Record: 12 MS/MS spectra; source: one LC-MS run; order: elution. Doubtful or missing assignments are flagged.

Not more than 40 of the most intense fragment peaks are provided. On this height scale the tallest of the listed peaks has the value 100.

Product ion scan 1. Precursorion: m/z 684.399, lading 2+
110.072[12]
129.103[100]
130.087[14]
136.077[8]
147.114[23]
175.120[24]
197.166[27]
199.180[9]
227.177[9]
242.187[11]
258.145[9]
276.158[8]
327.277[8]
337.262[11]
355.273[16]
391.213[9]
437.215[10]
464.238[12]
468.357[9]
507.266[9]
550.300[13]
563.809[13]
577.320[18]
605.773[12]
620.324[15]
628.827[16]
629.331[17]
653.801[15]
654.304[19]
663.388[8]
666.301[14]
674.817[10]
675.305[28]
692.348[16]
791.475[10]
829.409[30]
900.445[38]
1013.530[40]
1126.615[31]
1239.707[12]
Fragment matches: no ion series assigned
Ranking: no confident match

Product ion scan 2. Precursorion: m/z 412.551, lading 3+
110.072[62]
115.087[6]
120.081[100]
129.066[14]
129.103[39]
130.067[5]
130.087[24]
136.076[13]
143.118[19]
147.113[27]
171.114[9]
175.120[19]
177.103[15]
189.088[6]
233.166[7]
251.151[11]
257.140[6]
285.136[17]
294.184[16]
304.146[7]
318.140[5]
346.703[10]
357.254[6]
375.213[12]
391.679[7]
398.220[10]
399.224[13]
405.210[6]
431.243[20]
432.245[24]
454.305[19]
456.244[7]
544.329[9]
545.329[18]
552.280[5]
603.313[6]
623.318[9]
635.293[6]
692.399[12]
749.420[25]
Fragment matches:
120.081,imm(F)
110.072,imm(H)
129.103,y_1-H2O
147.113,y_1
130.087,y_1-NH3
454.305,y_4
391.679,b_7^2
357.254,y_3
Ranking:
1) PSEPSHFPPLK (confidence 75%)
2) another sequence or form (confidence 25%)

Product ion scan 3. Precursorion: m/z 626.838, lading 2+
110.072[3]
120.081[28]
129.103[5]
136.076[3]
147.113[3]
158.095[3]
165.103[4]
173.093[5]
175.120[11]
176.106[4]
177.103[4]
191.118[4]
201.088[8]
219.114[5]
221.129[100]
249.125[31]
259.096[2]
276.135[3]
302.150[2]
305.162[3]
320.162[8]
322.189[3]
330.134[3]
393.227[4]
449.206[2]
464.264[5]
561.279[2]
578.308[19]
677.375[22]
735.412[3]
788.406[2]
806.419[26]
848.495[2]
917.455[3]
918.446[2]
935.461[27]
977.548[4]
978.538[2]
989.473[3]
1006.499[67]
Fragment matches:
120.081,imm(F)
175.120,y_1
977.548,y_9
735.412,y_7
136.076,imm(Y)
158.095,y_1-NH3
276.135,b_2
848.495,y_8
Ranking:
1) FQELAAIYAAR (confidence 55%)
2) LEM(+15.99)KWRAFR (confidence 15%)
3) another sequence or form (confidence 30%)

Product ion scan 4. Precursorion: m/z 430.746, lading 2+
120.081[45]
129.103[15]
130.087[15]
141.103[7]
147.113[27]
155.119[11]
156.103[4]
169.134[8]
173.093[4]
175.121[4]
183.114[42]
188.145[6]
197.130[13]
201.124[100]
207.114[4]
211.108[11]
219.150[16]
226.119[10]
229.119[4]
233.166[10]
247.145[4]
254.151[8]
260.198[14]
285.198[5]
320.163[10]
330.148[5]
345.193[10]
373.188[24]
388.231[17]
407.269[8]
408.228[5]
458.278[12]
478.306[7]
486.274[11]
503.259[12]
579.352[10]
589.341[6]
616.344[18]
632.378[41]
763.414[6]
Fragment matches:
201.124,a_2
120.081,imm(F)
632.378,y_6
147.113,y_1
373.188,int AT(-18.01)AF
130.087,y_1-NH3
129.103,y_1-H2O
260.198,y_2
211.108,b_2-H2O
226.119,int AT(-18.01)A
407.269,y_3
478.306,y_4
229.119,b_2
Ranking:
1) DLAT(-18.01)AFIK (confidence 60%)
2) D(-18.01)LATAFIK (confidence 10%)
3) another sequence or form (confidence 30%)

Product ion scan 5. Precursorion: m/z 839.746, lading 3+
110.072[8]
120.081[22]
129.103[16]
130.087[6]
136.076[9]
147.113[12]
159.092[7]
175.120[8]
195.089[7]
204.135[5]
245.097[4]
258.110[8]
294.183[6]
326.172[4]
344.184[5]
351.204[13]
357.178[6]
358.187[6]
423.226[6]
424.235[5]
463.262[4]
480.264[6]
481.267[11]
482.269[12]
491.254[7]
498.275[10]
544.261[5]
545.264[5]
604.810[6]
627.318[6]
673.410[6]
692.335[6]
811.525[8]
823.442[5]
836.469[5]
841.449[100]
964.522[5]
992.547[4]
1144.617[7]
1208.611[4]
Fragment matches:
120.081,imm(F)
136.076,imm(Y)
175.120,y_1
110.072,imm(H)
1144.617,y_11-CH4SO
604.810,y_11^2
673.410,y_7
964.522,y_9
836.469,y_8
1208.611,y_11
Ranking:
1) QAHSYLTFATSTPM(+15.99)QYAAATALR via the M+1 peak (confidence 55%)
2) another sequence or form (confidence 45%)

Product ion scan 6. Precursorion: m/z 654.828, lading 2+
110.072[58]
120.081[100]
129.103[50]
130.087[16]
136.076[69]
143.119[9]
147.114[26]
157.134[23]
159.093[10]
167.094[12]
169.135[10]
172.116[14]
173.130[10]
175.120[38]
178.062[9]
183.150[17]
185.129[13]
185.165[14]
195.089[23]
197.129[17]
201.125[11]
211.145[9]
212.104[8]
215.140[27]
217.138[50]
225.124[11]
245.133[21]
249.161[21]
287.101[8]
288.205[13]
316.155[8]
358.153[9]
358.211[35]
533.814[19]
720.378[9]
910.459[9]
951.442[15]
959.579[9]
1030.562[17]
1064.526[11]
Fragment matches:
136.076,imm(Y)
129.103,y_1-H2O
217.138,a_2
358.211,b_3
147.114,y_1
245.133,b_2
130.087,y_1-NH3
951.442,b_8
1064.526,y_9
Ranking:
1) MLLSDLYDPNK (confidence 65%)
2) another sequence or form (confidence 35%)

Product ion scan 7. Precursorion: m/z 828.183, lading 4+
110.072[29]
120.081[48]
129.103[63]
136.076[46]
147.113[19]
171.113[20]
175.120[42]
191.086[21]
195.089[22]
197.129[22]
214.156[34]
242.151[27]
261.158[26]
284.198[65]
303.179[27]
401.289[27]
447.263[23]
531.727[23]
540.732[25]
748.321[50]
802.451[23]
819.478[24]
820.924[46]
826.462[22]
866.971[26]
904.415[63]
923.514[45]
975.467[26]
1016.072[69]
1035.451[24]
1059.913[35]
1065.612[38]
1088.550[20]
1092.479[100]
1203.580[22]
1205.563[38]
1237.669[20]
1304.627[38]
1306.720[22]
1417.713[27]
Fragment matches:
1016.072,y_18^2
120.081,imm(F)
923.514,y_16^2
175.120,y_1
1065.612,y_19^2
1059.913,y_30^3
110.072,imm(H)
401.289,y_3
866.971,y_15^2
540.732,b_11^2
819.478,y_7
531.727,b_11-H2O^2
802.451,y_14^2
191.086,a_2
Ranking:
1) MSGGDHIHSGTVVGKLEGERDITLGFVDLLR via the M+1 peak (confidence 50%)
2) MSGGDHIHSGTVVGKLEGEREVTLGFVDLLR via the M+1 peak (confidence 40%)

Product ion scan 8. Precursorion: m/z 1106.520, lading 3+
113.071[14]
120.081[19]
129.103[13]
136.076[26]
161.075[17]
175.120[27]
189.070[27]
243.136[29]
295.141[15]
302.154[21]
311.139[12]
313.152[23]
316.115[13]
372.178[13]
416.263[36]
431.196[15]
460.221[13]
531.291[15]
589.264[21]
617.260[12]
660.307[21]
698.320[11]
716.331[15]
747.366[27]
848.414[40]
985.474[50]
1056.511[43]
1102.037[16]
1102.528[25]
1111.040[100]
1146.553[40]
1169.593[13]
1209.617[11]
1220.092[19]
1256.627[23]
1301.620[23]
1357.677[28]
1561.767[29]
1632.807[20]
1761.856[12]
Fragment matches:
1111.040,y_20^2
985.474,y_8
1056.511,y_9
848.414,y_7
1146.553,y_21^2
1561.767,y_14
243.136,int LE
1357.677,y_12
189.070,b_2
747.366,y_6
136.076,imm(Y)
1102.528,y_20-NH3^2
313.152,int PSQ
1256.627,y_11
1301.620,y_23^2
660.307,int PSQFEA
302.154,b_3
1632.807,y_15
120.081,imm(F)
1220.092,y_22^2
161.075,a_2
1102.037,y_20-H2O^2
431.196,b_4
716.331,b_7
295.141,int PSQ-H2O
1169.593,y_10
129.103,y_1-H2O
460.221,int PSQF
316.115,int EEG
617.260,b_6
1761.856,y_16
698.320,b_7-H2O
Ranking:
1) GMLEEGVYFAPSQFEAGFTSLAHTS(+27.99)EDIQK (confidence 30%)
2) another sequence or form (confidence 70%)

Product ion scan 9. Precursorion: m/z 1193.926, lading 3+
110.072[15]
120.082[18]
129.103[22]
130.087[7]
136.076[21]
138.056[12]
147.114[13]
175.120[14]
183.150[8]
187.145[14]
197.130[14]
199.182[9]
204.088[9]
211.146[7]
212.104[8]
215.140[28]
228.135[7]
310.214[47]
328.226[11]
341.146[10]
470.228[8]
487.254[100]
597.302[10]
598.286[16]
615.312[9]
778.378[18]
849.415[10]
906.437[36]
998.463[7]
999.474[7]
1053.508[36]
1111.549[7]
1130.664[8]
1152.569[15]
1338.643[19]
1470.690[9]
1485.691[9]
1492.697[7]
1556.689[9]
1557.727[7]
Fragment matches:
487.254,y_4
310.214,b_3-H2O
1053.508,y_9
906.437,y_8
215.140,b_2
129.103,y_1-H2O
136.076,imm(Y)
1338.643,y_12
120.082,imm(F)
778.378,y_6
598.286,y_5-NH3
110.072,imm(H)
1152.569,y_10
197.130,b_2-H2O
187.145,a_2
147.114,y_1
328.226,b_3
341.146,int QPN(+0.98)
849.415,y_7
615.312,y_5
470.228,y_4-NH3
130.087,y_1-NH3
228.135,int IN
Ranking:
1) LTIINNMIEFHPESSALLAM(+15.99)GEVFGAYQPN(+0.98)QK (confidence 40%)
2) LTIINNMIEFHPESSALLAM(+15.99)GEVFGAYQPNQ(+0.98)K (confidence 40%)
3) another sequence or form (confidence 20%)

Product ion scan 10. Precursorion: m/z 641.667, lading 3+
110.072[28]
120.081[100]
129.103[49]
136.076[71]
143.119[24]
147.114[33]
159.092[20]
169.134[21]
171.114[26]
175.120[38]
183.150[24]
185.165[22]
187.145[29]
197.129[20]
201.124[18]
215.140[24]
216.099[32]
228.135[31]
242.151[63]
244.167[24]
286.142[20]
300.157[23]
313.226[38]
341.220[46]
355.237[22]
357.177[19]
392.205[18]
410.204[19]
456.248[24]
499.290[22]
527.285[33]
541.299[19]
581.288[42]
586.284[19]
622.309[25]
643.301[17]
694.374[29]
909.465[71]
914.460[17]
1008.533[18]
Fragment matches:
120.081,imm(F)
909.465,y_7
341.220,int QLV
581.288,y_4
175.120,y_1
694.374,y_5
586.284,b_5
1008.533,y_8
914.460,b_8
Ranking:
1) TEQQVSQLVSQLFQMR via the M+1 peak (confidence 90%)
Modifications: none

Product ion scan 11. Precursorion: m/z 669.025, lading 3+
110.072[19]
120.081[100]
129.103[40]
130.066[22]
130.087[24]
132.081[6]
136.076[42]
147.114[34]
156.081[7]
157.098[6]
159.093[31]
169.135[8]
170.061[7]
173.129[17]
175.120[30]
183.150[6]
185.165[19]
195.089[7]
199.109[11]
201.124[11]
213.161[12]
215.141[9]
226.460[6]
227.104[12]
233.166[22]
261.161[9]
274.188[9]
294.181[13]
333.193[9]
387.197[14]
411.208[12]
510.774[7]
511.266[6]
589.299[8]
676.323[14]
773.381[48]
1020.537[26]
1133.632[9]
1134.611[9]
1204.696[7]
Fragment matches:
773.381,y_7
175.120,y_1
1020.537,b_10
676.323,y_6
387.197,y_7^2
274.188,y_2
1133.632,b_11
589.299,y_5
Ranking:
1) STLLNLLAGDLVPSEGEVR with a sodium ion in place of a proton (+21.982 Da); the site is not settled (confidence 40%)
2) another sequence or form (confidence 60%)

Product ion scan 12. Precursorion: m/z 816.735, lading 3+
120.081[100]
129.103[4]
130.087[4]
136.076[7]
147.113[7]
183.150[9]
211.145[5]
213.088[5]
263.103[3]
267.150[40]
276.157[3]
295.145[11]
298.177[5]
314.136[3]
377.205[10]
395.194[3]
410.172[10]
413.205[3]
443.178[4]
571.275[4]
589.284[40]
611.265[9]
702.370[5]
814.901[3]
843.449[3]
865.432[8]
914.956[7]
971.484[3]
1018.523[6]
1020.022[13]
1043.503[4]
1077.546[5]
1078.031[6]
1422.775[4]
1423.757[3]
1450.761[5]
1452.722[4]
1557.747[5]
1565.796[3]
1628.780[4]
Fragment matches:
120.081,imm(F)
589.284,y_5
267.150,a_2
1020.022,y_19^2
295.145,b_2
410.172,b_3
377.205,y_3
183.150,int PL-CO
865.432,y_7
914.956,y_17^2
147.113,y_1
136.076,imm(Y)
1557.747,y_14
1077.546,y_20^2
213.088,int DP
211.145,int PL
298.177,int PLS
702.370,y_6
571.275,y_5-H2O
443.178,int PDTE
1628.780,y_15
129.103,y_1-H2O
130.087,y_1-NH3
814.901,y_15^2
276.157,y_2
263.103,int FD
314.136,int PDT
413.205,int DPLS
Ranking:
1) FFDPLSLAGTLQDGVYIPDTEK, carrying a sodium ion in place of a proton (+21.982 Da) at an undetermined site (confidence 90%)

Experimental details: Cleavage enzyme: trypsin. Fragmentation by HCD.